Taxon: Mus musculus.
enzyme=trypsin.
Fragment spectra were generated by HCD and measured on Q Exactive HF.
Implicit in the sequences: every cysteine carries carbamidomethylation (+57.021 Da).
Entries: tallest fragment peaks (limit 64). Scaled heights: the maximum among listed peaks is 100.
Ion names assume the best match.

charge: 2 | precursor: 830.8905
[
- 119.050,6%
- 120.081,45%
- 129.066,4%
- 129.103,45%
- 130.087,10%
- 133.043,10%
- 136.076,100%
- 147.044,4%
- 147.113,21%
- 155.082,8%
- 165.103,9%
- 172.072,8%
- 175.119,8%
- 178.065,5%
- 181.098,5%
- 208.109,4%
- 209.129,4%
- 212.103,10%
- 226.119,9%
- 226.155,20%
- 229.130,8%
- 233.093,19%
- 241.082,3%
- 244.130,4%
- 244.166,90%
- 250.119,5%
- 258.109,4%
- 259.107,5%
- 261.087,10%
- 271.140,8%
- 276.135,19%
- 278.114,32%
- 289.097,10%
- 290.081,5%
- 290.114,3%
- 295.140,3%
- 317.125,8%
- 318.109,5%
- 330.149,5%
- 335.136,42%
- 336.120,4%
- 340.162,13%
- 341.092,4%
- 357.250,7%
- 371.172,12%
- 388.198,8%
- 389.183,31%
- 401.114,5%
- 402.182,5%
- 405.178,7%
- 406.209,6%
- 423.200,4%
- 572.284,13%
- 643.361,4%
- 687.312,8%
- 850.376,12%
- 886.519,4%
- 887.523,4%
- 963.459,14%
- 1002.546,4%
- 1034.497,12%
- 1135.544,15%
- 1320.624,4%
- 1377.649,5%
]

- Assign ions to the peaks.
  175.119 -> y1, 572.284 -> y4, 687.312 -> y5, 850.376 -> y6, 963.459 -> y7, 1034.497 -> y8, 1135.544 -> y9, 1320.624 -> y11, 1377.649 -> y12, 212.103 -> int(PGG), 340.162 -> int(PGGQ), 120.081 -> immonium F, 136.076 -> immonium Y

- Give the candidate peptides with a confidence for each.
  GEPGGQTALYDFYSR
Conf.: 99%

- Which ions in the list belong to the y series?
  y1, y4, y5, y6, y7, y8, y9, y11 and y12.

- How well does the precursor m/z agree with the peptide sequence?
  With a calculated m/z of 830.8837, the error comes to +8.2 ppm.

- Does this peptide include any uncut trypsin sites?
  None were missed.

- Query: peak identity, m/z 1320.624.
  At m/z 1320.624 the ion is y11, which denotes the last 11 residues (GQTALYDFYSR), charge 1+.